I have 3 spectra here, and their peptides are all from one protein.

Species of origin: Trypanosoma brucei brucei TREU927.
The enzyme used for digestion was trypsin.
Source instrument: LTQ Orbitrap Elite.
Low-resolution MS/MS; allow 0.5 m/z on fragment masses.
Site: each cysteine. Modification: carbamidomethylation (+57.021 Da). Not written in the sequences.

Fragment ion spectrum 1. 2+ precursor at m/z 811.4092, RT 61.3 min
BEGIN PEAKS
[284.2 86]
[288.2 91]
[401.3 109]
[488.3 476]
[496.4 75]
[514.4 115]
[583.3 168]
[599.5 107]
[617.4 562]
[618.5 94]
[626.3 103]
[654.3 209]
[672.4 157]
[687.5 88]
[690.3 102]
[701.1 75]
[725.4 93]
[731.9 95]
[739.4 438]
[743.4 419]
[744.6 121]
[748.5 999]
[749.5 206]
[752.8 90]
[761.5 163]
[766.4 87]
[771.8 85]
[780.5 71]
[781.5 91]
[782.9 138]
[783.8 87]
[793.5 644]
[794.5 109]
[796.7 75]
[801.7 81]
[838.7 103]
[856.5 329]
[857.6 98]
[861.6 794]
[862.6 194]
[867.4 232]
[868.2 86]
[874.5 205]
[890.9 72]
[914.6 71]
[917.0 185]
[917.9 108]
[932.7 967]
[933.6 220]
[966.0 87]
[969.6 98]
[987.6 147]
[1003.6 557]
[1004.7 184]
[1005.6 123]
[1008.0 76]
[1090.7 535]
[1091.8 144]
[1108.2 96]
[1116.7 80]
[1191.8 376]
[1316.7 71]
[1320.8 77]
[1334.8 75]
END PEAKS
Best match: ETAETSAALMESLLR
Probability correct: 99%
Peak labels: 284.2 b3-H2O | 288.2 y2 | 401.3 y3 | 488.3 y4 | 514.4 b5-H2O | 599.5 y5-H2O | 617.4 y5 | 618.5 y5 M+1 | 672.4 b7-H2O | 690.3 b7 | 743.4 b8-H2O | 744.6 b8-H2O M+1 | 748.5 y6 | 749.5 y6 M+1 | 761.5 b8 | 856.5 b9-H2O | 857.6 b9-H2O M+1 | 861.6 y7 | 862.6 y7 M+1 | 874.5 b9 | 914.6 y8-H2O | 932.7 y8 | 933.6 y8 M+1 | 987.6 b10-H2O | 1003.6 y9 | 1004.7 y9 M+1 | 1090.7 y10 | 1091.8 y10 M+1 | 1191.8 y11 | 1316.7 b13-H2O | 1320.8 y12 | 1334.8 b13

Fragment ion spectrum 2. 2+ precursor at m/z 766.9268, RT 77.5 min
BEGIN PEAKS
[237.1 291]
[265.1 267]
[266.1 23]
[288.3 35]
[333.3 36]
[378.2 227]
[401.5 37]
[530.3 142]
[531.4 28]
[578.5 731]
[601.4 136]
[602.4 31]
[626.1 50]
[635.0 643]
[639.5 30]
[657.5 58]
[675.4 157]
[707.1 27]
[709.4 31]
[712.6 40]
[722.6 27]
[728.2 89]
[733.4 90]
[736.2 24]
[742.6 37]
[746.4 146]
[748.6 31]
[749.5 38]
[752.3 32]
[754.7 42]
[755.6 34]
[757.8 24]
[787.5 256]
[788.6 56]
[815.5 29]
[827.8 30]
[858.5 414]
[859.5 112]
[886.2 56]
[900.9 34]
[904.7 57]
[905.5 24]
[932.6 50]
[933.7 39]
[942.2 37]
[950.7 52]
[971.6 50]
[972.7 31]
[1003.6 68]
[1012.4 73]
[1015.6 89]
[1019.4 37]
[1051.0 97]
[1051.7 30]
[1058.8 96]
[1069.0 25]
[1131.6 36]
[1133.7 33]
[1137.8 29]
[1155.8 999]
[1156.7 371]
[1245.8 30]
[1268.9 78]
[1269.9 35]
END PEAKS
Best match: TYLPSLAWAELLR
Probability correct: 99%
Peak labels: 237.1 a2 | 265.1 b2 | 288.3 y2 | 378.2 b3 | 401.5 y3 | 530.3 y4 | 531.4 y4 M+1 | 578.5 y10^2 | 601.4 y5 | 602.4 y5 M+1 | 635.0 y11^2 | 657.5 b6-H2O | 675.4 b6 | 746.4 b7 | 787.5 y6 | 788.6 y6 M+1 | 858.5 y7 | 859.5 y7 M+1 | 932.6 b8 | 971.6 y8 | 972.7 y8 M+1 | 1003.6 b9 | 1058.8 y9 | 1137.8 y10-H2O | 1155.8 y10 | 1156.7 y10 M+1 | 1245.8 b11 | 1268.9 y11 | 1269.9 y11 M+1

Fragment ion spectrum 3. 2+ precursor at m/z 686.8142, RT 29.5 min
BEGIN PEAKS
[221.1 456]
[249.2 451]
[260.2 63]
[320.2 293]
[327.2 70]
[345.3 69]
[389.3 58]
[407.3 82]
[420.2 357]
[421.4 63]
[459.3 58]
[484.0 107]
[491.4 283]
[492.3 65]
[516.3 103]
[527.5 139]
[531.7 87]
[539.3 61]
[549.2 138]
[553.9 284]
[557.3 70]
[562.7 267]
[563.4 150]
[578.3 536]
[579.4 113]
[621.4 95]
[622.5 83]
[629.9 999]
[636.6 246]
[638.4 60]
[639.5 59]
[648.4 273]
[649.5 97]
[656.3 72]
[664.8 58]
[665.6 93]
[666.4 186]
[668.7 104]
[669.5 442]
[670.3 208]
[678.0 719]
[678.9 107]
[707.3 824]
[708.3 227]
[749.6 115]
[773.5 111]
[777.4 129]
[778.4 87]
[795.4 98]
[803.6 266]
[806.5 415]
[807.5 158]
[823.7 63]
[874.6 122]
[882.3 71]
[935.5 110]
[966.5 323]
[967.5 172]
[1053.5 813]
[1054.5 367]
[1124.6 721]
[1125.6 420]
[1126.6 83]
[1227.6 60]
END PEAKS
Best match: TFASCVESACLK
Probability correct: 99%
Peak labels: 221.1 a2 | 249.2 b2 | 260.2 y2 | 320.2 b3 | 345.3 y6-H2O^2 | 389.3 b4-H2O | 407.3 b4 | 420.2 y3 | 421.4 y3 M+1 | 484.0 y8^2 | 491.4 y4 | 492.3 y4 M+1 | 527.5 y9^2 | 539.3 a5 | 549.2 b5-H2O | 578.3 y5 | 579.4 y5 M+1 | 636.6 y11^2 | 638.4 a6 | 648.4 b6-H2O | 649.5 b6-H2O M+1 | 666.4 b6 | 678.0 prec-H2O^2 | 707.3 y6 | 708.3 y6 M+1 | 777.4 b7-H2O | 795.4 b7 | 806.5 y7 | 807.5 y7 M+1 | 882.3 b8 | 935.5 b9-H2O | 966.5 y8 | 967.5 y8 M+1 | 1053.5 y9 | 1054.5 y9 M+1 | 1124.6 y10 | 1125.6 y10 M+1

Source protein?
Uncharacterized protein (30M24.350, Q586Q0).

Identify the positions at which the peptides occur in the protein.
TFASCVESACLK (260-271), TYLPSLAWAELLR (419-431), ETAETSAALMESLLR (496-510).

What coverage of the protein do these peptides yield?
That is 40 of 656 residues, so 6%.